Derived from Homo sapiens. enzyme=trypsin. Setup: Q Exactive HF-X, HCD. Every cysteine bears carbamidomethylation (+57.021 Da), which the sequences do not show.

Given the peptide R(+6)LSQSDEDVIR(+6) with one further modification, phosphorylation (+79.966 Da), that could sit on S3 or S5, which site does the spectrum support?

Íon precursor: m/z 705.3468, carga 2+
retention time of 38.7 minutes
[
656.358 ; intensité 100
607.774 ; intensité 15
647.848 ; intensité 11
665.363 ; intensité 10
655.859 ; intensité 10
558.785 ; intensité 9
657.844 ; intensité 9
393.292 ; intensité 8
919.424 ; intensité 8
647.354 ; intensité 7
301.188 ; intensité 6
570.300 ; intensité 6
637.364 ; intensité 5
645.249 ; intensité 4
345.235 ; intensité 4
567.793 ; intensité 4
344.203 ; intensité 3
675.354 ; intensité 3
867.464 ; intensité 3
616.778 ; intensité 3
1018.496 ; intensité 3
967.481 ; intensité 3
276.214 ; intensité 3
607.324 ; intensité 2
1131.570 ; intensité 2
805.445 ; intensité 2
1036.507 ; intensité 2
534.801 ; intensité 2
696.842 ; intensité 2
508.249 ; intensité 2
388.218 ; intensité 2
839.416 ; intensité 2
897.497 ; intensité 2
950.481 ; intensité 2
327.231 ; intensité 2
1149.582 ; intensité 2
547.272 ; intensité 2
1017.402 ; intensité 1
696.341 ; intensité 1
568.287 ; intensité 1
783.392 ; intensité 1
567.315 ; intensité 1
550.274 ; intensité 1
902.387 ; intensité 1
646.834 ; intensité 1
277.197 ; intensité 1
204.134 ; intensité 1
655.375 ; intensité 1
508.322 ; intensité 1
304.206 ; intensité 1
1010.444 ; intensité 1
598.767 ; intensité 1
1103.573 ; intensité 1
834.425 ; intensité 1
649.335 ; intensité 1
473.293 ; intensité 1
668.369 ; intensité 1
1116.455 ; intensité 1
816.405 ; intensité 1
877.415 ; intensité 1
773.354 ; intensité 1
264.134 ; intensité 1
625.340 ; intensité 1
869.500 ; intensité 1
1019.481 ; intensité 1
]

Site: S3. Peptide: R(+6)LS(ph)QSDEDVIR(+6). A fit to y7 at 839.416 and y8 at 967.481 is obtained with S3 and not with S5.

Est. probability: 99%
Fragment assignments: 276.214 -> b2; 277.197 -> y2-NH3; 345.235 -> b3-H3PO4; 393.292 -> y3; 473.293 -> b4-H3PO4; 508.322 -> y4; 637.364 -> y5; 656.358 -> parent-H3PO4^2; 675.354 -> b6-H3PO4; 696.341 -> parent-H2O^2; 696.842 -> parent-NH3^2; 839.416 -> y7; 919.424 -> b8-H3PO4; 967.481 -> y8; 1017.402 -> b8; 1018.496 -> b9-H3PO4; 1036.507 -> y9-H3PO4; 1131.570 -> b10-H3PO4; 1149.582 -> y10-H3PO4